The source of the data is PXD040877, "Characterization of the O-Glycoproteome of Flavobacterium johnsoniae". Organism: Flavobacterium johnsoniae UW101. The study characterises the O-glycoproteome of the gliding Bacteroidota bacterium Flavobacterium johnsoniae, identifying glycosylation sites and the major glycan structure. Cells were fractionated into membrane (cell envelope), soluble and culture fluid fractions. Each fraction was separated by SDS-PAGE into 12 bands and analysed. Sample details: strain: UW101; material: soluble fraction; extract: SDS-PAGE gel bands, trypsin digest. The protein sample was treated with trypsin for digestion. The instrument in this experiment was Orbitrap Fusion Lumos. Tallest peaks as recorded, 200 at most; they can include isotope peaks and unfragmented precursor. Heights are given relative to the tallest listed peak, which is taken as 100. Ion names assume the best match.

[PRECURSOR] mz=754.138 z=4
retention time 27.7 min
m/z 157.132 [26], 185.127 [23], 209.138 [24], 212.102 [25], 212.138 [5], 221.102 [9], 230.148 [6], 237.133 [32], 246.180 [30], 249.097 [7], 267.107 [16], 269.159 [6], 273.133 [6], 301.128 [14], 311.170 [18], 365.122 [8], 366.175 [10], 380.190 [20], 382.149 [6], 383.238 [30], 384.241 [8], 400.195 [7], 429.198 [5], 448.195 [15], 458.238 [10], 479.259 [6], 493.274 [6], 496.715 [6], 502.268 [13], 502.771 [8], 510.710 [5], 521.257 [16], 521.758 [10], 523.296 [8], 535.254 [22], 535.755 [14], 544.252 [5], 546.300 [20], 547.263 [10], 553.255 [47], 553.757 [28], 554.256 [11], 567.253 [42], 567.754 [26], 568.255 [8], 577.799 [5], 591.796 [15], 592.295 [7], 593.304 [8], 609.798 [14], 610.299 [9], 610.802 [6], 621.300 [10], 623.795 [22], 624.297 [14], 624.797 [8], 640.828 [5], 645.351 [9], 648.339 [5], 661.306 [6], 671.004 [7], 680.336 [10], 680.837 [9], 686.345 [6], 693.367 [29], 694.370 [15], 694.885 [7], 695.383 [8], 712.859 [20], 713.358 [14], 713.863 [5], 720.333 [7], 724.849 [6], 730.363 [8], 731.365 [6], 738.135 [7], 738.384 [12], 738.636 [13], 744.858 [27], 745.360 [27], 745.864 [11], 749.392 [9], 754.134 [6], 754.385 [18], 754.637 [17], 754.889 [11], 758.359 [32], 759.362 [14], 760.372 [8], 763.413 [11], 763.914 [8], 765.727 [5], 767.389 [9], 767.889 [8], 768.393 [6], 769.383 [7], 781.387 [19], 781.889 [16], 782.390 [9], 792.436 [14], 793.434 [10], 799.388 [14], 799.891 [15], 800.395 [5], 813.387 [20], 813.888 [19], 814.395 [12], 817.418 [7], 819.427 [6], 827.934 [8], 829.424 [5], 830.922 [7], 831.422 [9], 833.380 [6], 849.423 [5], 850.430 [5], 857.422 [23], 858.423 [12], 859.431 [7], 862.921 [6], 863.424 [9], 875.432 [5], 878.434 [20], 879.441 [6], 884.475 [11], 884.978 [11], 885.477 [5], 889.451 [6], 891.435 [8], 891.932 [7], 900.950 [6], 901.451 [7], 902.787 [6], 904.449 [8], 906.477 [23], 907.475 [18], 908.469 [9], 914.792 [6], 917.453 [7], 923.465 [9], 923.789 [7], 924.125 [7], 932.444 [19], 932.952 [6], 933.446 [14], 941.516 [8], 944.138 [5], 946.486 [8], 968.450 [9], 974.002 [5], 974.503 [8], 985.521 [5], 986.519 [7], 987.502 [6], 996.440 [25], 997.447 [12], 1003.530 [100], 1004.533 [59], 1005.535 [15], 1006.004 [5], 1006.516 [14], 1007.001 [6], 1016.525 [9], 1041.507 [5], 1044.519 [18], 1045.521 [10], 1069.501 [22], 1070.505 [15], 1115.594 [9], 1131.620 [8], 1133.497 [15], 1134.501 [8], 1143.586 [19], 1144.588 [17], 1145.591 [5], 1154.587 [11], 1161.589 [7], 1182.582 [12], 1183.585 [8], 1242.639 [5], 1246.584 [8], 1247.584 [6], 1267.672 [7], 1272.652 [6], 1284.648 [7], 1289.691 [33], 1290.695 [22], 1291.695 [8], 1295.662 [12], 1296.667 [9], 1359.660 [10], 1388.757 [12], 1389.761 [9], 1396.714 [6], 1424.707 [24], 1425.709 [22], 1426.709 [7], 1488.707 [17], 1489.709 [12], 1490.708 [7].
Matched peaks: 1003.530 -> y8, 1004.533 -> y8 isotope, 567.253 -> b9 2+, 1289.691 -> y11, 237.133 -> HV internal, 758.359 -> PNVFYH internal, 246.180 -> y2, 383.238 -> y3, 693.367 -> y5, 744.858 -> b12 2+, 745.360 -> b12 2+ isotope, 157.132 -> a2, 567.754 -> b9 2+ isotope, 996.440 -> b8, 212.102 -> PN internal, 1424.707 -> b12-CH4SO, 209.138 -> HV-CO internal, 185.127 -> b2, 906.477 -> y7, 1069.501 -> b9-CH4SO, 1425.709 -> b12-CH4SO isotope, 1290.695 -> y11 isotope, 623.795 -> b10 2+, 546.300 -> y4, 380.190 -> LEH internal, 813.387 -> b13 2+, 813.888 -> b13 2+ isotope, 932.444 -> b8-CH4SO, 754.385 -> p 4+ isotope, 907.475 -> y7 isotope, 311.170 -> PNV internal, 1488.707 -> b12, 754.637 -> p 4+ 2nd isotope, 267.107 -> EH internal, 1005.535 -> y8 2nd isotope, 448.195 -> FYH internal, 694.370 -> y5 isotope, 1133.497 -> b9, 1070.505 -> b9-CH4SO isotope, 792.436 -> y6, 624.297 -> b10 2+ isotope, 301.128 -> YH internal, 759.362 -> PNVFYH internal isotope, 933.446 -> b8-CH4SO isotope, 738.636 -> p-CH4SO 4+ 2nd isotope, 502.268 -> y8 2+, 814.395 -> b13 2+ 2nd isotope, 1295.662 -> b11-CH4SO, 1182.582 -> b10-CH4SO, 1489.709 -> b12 isotope, 997.447 -> b8 isotope, 738.384 -> p-CH4SO 4+ isotope, 1388.757 -> y12, 884.978 -> y15 2+ isotope, 745.864 -> b12 2+ 2nd isotope, 754.889 -> p 4+ 3rd isotope, 884.475 -> y15 2+, 763.413 -> y13 2+, 366.175 -> EHV internal, 547.263 -> VFYH internal, 1359.660 -> b11, 793.434 -> y6 isotope, 680.336 -> b11 2+, 621.300 -> PNVFY internal, 458.238 -> PNVF internal, 968.450 -> a8, 1389.761 -> y12 isotope, 1296.667 -> b11-CH4SO isotope, 680.837 -> b11 2+ isotope, 863.424 -> b14 2+ isotope, 645.351 -> y11 2+, 763.914 -> y13 2+ isotope, 1131.620 -> y9, 1291.695 -> y11 2nd isotope, 891.435 -> b15 2+, 384.241 -> y3 isotope, 827.934 -> y14 2+, 1183.585 -> b10-CH4SO isotope, 1246.584 -> b10, 695.383 -> y12 2+ isotope, 502.771 -> y8 2+ isotope, 568.255 -> b9 2+ 2nd isotope, 624.797 -> b10 2+ 2nd isotope, 760.372 -> PNVFYH internal 2nd isotope, 1134.501 -> b9 isotope, 891.932 -> b15 2+ isotope, 1426.709 -> b12-CH4SO 2nd isotope, 400.195 -> YHV internal, 249.097 -> EH-H2O internal, 694.885 -> y12 2+, 671.004 -> b17 3+, 738.135 -> p-CH4SO 4+, 769.383 -> b7-CH4SO, 1490.708 -> b12 2nd isotope, 862.921 -> b14 2+, 686.345 -> b6, 889.451 -> y7-NH3, 1247.584 -> b10 isotope, 230.148 -> TK internal, 493.274 -> HLLE internal, 273.133 -> YH-CO internal, 479.259 -> LEHV internal, 833.380 -> b7, 819.427 -> y14-NH3 2+, 754.134 -> p 4+, 1006.004 -> b17 2+, 1242.639 -> y20 2+, 885.477 -> y15 2+ 2nd isotope, 212.138 -> TK-H2O internal
Top hit: LAESERM[Oxidation]YHLLEHVGTKPNVFYHVK
Assignment confidence: 0.99
Alternatives: none close
Intensity explained: 65%
Bond coverage: 20 of 24
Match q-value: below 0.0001
Source protein: 4Fe-4S ferredoxin, iron-sulfur binding domain protein (Fjoh_1635, A5FJF2)
Organism: Flavobacterium johnsoniae